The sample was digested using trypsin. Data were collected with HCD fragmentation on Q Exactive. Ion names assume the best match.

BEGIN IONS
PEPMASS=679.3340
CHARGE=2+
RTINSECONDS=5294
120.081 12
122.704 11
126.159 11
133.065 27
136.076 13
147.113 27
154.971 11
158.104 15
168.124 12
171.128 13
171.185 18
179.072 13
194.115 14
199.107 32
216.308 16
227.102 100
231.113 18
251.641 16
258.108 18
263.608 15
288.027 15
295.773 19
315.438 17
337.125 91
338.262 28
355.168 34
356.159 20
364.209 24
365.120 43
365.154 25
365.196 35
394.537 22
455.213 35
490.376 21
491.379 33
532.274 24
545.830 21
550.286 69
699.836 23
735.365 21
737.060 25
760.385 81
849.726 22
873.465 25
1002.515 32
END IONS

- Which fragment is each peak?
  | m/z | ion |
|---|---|
| 147.113 | y1+ +K |
| 532.274 | y4+ +EQQ |
| 760.385 | y6+ +DL |
| 873.465 | y7+ +I |
| 1002.515 | y8+ +E |
| 550.286 | y9++ +P |
| 356.159 | b3+ +(pyro)-QFP |
| 231.113 | a2+ |
| 455.213 | int PEID |
| 120.081 | imm F |

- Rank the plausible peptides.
  (pyro)-QFPEIDLEQQK, probability 99%